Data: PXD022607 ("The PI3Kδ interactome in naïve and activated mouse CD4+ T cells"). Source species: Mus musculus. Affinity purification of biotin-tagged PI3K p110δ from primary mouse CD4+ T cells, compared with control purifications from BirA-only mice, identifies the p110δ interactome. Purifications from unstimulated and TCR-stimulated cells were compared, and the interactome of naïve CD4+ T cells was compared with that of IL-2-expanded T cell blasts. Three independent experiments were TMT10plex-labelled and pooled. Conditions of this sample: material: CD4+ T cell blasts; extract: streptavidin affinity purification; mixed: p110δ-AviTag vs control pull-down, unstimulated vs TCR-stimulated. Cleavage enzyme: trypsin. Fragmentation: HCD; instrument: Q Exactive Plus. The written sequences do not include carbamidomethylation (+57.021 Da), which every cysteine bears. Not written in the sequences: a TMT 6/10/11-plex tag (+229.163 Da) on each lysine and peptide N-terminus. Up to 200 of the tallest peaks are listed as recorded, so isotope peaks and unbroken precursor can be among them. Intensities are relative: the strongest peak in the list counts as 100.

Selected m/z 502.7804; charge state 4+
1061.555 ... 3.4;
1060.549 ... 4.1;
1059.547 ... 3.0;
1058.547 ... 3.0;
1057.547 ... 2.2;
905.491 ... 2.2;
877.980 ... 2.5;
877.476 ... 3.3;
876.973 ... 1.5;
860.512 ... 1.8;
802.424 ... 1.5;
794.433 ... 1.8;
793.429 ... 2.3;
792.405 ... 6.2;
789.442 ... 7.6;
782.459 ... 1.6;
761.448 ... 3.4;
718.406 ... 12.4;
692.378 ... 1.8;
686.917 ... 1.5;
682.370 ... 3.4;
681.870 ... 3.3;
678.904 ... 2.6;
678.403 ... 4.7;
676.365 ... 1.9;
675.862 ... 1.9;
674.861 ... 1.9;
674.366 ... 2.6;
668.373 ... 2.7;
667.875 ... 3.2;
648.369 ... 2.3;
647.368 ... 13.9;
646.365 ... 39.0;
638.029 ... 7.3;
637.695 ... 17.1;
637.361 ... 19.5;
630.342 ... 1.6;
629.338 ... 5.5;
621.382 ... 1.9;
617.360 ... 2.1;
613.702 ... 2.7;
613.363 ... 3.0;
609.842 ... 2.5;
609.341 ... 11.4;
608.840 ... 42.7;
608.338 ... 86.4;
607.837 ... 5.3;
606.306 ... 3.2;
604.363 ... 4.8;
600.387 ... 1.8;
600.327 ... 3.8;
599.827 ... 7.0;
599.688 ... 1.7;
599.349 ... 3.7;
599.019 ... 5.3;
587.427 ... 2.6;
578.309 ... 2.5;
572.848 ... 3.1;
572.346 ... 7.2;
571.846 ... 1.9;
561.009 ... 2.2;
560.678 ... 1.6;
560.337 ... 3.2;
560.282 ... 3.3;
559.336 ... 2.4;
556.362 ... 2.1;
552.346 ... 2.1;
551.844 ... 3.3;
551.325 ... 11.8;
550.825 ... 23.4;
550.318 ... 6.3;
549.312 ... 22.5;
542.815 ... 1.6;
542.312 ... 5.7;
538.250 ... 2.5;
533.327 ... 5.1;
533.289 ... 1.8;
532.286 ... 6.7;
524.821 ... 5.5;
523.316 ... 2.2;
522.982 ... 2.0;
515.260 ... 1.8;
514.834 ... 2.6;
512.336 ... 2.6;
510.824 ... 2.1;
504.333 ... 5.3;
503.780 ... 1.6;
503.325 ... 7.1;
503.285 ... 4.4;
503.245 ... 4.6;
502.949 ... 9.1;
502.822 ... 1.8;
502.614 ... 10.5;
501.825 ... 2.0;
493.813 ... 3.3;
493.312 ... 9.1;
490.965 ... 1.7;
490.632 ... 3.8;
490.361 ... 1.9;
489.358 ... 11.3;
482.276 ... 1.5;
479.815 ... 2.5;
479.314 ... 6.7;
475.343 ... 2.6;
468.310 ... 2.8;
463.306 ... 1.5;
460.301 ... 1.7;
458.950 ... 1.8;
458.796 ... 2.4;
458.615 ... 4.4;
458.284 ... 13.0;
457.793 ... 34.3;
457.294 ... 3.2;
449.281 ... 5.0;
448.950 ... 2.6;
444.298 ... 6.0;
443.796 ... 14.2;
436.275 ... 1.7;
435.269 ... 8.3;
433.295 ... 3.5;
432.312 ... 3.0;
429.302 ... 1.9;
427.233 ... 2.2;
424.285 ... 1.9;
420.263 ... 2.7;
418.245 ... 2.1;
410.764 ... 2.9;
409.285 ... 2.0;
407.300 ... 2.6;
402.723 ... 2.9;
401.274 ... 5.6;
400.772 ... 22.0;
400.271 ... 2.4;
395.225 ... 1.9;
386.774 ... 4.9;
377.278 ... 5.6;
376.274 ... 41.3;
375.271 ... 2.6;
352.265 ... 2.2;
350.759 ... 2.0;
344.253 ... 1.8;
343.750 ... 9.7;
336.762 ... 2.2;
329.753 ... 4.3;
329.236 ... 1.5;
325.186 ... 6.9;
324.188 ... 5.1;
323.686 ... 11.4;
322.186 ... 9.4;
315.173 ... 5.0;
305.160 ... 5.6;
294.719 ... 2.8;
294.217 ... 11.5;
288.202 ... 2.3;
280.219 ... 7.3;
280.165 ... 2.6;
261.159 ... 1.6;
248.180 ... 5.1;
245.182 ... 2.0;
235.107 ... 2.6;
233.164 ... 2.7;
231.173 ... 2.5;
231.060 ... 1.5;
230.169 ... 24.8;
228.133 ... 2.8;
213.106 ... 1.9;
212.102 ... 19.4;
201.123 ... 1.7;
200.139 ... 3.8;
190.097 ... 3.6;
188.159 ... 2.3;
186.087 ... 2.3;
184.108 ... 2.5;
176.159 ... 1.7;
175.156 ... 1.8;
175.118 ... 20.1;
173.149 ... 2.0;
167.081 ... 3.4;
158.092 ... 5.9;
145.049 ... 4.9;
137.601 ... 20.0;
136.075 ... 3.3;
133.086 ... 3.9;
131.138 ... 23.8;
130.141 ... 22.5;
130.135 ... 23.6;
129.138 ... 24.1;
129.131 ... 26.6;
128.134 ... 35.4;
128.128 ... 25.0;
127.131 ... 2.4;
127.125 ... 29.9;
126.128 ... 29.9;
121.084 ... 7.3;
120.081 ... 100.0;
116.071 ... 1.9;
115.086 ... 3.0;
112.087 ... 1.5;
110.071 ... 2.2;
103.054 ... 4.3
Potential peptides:
1. KVNNADDFPNLFR | 99%
Modifications: only the fixed ones | Mass error: -0.9 ppm | Share of listed intensity explained: 63% | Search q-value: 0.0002 | Protein match: Acetyl-CoA carboxylase 1 (Acaca, Q5SWU9) | Position in protein: 322-334 | Organism: Mus musculus | Precursor neutral mass: 2007.092 Da | Stretches of unproven order: none
Fragment matches: 175.12 (y1 +R), 322.19 (y2 +F), 435.27 (y3 +L), 549.31 (y4 +N), 646.37 (y5 +P), 323.69 (y5^2), 793.43 (y6 +F), 587.43 (b1 +K), 294.22 (b1^2), 343.75 (b2^2 +V), 400.77 (b3^2 +N), 457.79 (b4^2 +N), 493.31 (b5^2 +A), 550.83 (b6^2 +D), 608.34 (b7^2 +D), 681.87 (b8^2 +F), 158.09 (y1-17), 305.16 (y2-17), 418.25 (y3-17), 532.29 (y4-17), 629.34 (y5-17), 315.17 (y5-17^2), 449.28 (b4-17^2), 542.31 (b6-17^2), 599.83 (b7-17^2), 184.11 (internal PN-28), 186.09 (internal NA), 200.14 (internal NL-28), 212.10 (internal PN), 228.13 (internal NL), 231.06 (internal DD), 233.16 (internal LF-28), 261.16 (internal LF), 325.19 (internal PNL), 112.09 (R-17 immonium), 120.08 (F immonium), 230.17 (tag ion), 126.13 (reporter ion), 127.13 (reporter ion), 127.13 (reporter ion), 128.13 (reporter ion), 128.13 (reporter ion), 129.13 (reporter ion), 129.14 (reporter ion), 130.14 (reporter ion), 130.14 (reporter ion), 131.14 (reporter ion), 121.08 (F immonium M+1), 213.11 (internal PN M+1), 231.17 (tag ion M+1), 294.72 (b1^2 M+1), 324.19 (y5^2 M+1), 344.25 (b2^2 M+1), 401.27 (b3^2 M+1), 436.28 (y3 M+1), 493.81 (b5^2 M+1), 533.29 (y4-17 M+1), 542.82 (b6-17^2 M+1), 550.32 (y4 M+1), 551.33 (b6^2 M+1), 600.33 (b7-17^2 M+1), 608.84 (b7^2 M+1), 609.34 (b7^2 M+2), 609.84 (b7^2 M+3), 630.34 (y5-17 M+1), 647.37 (y5 M+1), 648.37 (y5 M+2), 682.37 (b8^2 M+1), 794.43 (y6 M+1)